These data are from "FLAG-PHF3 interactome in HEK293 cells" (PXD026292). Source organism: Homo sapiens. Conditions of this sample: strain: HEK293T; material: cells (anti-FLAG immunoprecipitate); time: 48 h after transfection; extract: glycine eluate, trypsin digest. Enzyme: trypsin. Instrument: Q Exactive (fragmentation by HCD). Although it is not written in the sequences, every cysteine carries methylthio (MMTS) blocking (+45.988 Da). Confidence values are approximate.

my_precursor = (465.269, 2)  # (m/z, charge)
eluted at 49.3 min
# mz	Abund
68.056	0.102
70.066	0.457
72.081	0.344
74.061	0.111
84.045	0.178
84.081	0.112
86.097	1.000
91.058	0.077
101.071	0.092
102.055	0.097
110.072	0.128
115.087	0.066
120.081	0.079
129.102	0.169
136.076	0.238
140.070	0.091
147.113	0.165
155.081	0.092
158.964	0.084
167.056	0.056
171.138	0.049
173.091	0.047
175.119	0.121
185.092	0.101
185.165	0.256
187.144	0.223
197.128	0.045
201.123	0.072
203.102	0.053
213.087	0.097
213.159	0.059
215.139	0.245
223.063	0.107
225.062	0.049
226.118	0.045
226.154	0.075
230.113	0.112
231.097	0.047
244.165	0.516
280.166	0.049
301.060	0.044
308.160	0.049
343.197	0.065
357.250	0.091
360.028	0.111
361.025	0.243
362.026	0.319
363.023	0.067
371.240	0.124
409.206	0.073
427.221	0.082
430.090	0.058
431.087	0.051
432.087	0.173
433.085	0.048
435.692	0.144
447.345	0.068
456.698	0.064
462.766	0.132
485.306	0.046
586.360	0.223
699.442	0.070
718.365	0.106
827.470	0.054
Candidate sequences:
#1 ETITQIPK, probability 0.99
Share of listed intensity explained: 43%
Cleavages seen: 6 of 7
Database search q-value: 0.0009
Protein match: CWF19-like protein 2 (CWF19L2, Q2TBE0)
Taxon: Homo sapiens
Order not shown by the fragments: E1-T2
Annotated peaks: 70.066 Imm-P; 74.061 Imm-T; 84.045 Imm-E-H2O; 84.081 Imm-K-NH3; 86.097 Imm-L/I; 101.071 Imm-Q; 102.055 a1; 129.102 y1-H2O; 147.113 y1; 203.102 a2; 213.087 b2-H2O; 226.154 y2-H2O; 231.097 b2; 244.165 y2; 343.197 int(ITQ); 357.250 y3; 427.221 b4-H2O; 485.306 y4; 586.360 y5; 699.442 y6